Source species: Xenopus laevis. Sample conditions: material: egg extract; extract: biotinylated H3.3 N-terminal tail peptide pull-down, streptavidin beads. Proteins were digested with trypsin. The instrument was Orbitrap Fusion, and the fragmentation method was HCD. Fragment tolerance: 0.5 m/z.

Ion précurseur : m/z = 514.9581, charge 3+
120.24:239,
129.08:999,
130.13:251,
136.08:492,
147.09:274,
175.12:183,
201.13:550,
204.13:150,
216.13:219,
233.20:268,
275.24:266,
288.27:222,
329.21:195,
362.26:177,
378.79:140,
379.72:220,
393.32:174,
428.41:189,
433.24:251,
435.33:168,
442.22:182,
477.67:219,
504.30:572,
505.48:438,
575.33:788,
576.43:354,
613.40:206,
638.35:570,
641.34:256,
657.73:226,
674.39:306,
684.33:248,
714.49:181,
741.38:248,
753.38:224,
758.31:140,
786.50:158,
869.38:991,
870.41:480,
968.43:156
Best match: DLDRIAGQVAAASKK
Probability: 0.99
Monoisotopic mass: 1541.8526 Da; Mass error: -0.1 ppm; Share of listed intensity explained: 61%; Cleavages seen: 12 of 14; Precursor neutral mass: 1541.852 Da
Ion assignments: 129.08 is y1-H2O, 869.38 is b8, 575.33 is y6, 504.30 is y5, 201.13 is a2, 870.41 is b8 isotope, 576.43 is y6 isotope, 674.39 is y7, 147.09 is y1, 275.24 is y2, 433.24 is y4, 684.33 is b6, 741.38 is b7, 657.73 is y13^2, 288.27 is y6^2, 613.40 is b5, 714.49 is y14^2, 362.26 is y3, 435.33 is b8^2, 968.43 is b9